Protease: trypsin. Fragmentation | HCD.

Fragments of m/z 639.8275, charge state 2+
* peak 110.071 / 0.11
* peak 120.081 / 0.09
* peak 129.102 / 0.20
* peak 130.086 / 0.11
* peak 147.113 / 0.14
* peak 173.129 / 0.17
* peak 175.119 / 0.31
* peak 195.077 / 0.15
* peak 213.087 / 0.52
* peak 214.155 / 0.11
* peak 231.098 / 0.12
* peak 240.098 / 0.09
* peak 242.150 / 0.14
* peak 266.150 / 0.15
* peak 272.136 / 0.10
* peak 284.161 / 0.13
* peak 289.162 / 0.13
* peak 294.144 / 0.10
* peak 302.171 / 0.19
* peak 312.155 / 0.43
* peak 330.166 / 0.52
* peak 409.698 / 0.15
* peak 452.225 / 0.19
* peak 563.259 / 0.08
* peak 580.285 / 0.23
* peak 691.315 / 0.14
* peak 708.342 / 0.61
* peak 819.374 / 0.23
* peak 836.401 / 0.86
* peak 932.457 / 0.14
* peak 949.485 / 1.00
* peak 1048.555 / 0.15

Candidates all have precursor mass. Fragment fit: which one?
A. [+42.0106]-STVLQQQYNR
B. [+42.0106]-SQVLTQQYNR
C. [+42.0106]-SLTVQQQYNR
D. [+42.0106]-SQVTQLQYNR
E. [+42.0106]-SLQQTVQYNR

A, [+42.0106]-STVLQQQYNR.

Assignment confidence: 0.99
Ion assignments:
175.119  y1
289.162  y2
452.225  y3
580.285  y4
708.342  y5
836.401  y6
949.485  y7
1048.555  y8
231.098  b2
330.166  b3
272.136  y2-NH3
563.259  y4-NH3
691.315  y5-NH3
819.374  y6-NH3
932.457  y7-NH3
213.087  b2-H2O
312.155  b3-H2O
302.171  a3
214.155  int. LQ-CO
242.150  int. LQ